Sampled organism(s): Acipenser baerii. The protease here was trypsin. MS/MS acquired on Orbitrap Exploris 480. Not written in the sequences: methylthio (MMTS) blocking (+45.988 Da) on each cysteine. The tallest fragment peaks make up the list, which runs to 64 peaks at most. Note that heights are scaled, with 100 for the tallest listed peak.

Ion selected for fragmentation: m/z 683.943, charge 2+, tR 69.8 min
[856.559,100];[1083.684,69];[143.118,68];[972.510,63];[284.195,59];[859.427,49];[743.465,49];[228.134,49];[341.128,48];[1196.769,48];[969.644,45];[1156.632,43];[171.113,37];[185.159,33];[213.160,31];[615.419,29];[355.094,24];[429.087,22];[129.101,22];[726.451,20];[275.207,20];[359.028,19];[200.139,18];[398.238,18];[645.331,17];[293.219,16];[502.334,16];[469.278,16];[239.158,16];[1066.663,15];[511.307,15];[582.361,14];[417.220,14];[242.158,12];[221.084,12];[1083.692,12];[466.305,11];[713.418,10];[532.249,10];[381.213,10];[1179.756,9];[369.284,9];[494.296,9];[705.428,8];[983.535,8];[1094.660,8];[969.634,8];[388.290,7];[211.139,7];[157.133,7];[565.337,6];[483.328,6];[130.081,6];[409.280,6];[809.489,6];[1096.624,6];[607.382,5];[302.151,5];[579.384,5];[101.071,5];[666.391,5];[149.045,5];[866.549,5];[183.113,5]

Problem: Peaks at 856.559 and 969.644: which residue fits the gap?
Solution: Observed difference: 113.085. Matching residue: leucine or isoleucine (L/I). Residue mass: 113.084.

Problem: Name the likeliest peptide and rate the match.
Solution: GILNLLQLNIKK [0.99]

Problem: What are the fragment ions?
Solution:
856.559 → y7
143.118 → a2
284.195 → b3
228.134 → internal LN
1196.769 → y10
969.644 → y8
171.113 → b2
615.419 → y5
129.101 → y1-H2O
726.451 → y6-NH3
275.207 → y2
200.139 → internal LN-CO
398.238 → b4
502.334 → y4
469.278 → internal NLLQ
1066.663 → y9-NH3
1083.692 → y9
381.213 → b4-NH3
1179.756 → y10-NH3
494.296 → b5-NH3
388.290 → y3
607.382 → b6-NH3
101.071 → imm(Q)
Likely co-fragmented peptide: LVAIIDVIDQNR/2 at m/z 684.90, with b2 213.160, y3 417.220, y4 532.249, y5 645.331, y7 859.427, y8 972.510, y10 1156.632